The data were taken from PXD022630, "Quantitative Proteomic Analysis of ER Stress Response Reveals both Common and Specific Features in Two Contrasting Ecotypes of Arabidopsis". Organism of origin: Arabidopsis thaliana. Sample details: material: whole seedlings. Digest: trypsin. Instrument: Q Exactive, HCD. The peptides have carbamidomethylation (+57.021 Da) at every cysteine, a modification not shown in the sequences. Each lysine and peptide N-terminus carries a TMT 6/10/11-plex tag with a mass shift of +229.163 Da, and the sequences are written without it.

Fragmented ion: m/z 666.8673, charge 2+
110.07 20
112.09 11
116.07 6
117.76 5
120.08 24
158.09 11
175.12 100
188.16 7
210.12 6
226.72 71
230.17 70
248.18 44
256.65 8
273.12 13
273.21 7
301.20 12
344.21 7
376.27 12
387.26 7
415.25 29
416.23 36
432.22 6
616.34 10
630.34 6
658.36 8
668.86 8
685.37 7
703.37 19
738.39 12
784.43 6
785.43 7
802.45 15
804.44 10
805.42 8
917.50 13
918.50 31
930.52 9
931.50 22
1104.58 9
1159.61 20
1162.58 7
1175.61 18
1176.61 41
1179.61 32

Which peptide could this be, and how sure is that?
AN[+0.9840]LSSVQIDR
Certainty: 0.98

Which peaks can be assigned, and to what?
175.12: y1
630.34: y5
917.50: y8
301.20: b1
416.23: b2
616.34: b4
703.37: b5
802.45: b6
930.52: b7
158.09: y1-NH3
273.12: y2-NH3
685.37: b5-H2O
784.43: b6-H2O
785.43: b6-NH3
273.21: a1
658.36: precursor-NH3^2
112.09: imm R-NH3
230.17: cleaved tag